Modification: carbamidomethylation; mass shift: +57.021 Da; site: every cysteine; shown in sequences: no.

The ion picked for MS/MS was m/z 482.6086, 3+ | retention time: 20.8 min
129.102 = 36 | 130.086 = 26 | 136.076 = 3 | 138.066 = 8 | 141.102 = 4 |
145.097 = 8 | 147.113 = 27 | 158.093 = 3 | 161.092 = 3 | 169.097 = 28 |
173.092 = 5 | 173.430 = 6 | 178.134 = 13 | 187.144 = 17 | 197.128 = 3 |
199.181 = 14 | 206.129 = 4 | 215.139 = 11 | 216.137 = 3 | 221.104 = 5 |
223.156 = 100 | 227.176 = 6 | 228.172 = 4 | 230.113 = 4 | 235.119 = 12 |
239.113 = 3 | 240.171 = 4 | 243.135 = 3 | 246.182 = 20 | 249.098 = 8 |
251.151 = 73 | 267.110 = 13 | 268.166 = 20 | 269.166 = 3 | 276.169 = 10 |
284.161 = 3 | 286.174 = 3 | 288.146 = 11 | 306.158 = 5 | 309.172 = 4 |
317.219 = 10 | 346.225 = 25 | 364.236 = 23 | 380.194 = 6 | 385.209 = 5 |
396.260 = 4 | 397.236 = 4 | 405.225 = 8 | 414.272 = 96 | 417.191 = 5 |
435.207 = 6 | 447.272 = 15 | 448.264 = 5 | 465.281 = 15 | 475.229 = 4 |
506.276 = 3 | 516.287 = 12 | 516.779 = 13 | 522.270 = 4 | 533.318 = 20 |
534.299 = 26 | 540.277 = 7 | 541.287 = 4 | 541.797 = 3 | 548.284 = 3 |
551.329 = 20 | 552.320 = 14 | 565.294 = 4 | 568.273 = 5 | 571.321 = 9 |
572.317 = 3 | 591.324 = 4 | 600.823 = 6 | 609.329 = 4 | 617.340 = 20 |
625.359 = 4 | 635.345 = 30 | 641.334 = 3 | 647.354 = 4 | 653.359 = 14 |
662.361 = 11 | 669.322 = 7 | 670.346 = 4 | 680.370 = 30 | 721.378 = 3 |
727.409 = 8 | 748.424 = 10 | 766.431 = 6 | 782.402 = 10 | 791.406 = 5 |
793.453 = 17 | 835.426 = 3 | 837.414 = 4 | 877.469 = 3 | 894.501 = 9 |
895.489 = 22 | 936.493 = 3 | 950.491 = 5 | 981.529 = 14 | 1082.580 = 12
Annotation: 129.102 is y(1)-H2O | 130.086 is y(1)-NH3 | 141.102 is int(PA-CO) | 147.113 is y(1) | 169.097 is int(PA) | 187.144 is int(IT-CO) | 197.128 is int(IT-H2O) | 199.181 is int(II-CO) | 215.139 is int(IT) | 223.156 is a(2) | 227.176 is int(II) | 228.172 is y(2)-H2O | 235.119 is int(HP) | 239.113 is int(EH-CO) | 243.135 is int(IE) | 246.182 is y(2) | 249.098 is int(EH-H2O) | 251.151 is b(2) | 267.110 is int(EH) | 268.166 is int(PAV) | 276.169 is y(5)²⁺ | 306.158 is int(HPA) | 317.219 is y(3) | 346.225 is b(3)-H2O | 364.236 is b(3) | 380.194 is int(IEH) | 396.260 is y(4)-H2O | 397.236 is y(7)²⁺ | 405.225 is int(HPAV) | 414.272 is y(4) | 447.272 is b(4)-H2O | 465.281 is b(4) | 516.779 is b(9)²⁺ | 534.299 is b(5)-H2O | 541.797 is y(10)²⁺ | 551.329 is y(5) | 552.320 is b(5) | 565.294 is b(10)²⁺ | 600.823 is b(11)²⁺ | 635.345 is b(6)-H2O | 653.359 is b(6) | 662.361 is y(6)-H2O | 680.370 is y(6) | 748.424 is b(7)-H2O | 766.431 is b(7) | 793.453 is y(7) | 877.469 is b(8)-H2O | 894.501 is y(8) | 895.489 is b(8) | 981.529 is y(9) | 1082.580 is y(10)
Candidate: HIITSTIEHPAVK
Probability: 0.99
Elemental formula: C65H108N18O19
Theoretical neutral mass: 1444.8038 Da
Mass error: +0.1 ppm
Matched intensity: 76%
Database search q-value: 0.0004
Protein match: Cysteine desulfurase (nifS, D5RE20)
Taxon: Fusobacterium nucleatum
Measured neutral mass: 1444.804 Da
Stretches of unproven order: H1-I2

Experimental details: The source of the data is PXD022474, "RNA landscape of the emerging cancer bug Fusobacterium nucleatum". Origin (species): Fusobacterium nucleatum subsp. nucleatum ATCC 23726. The sample: strain: ATCC 23726. Digestion: trypsin. Which instrument and fragmentation? Orbitrap Fusion and HCD.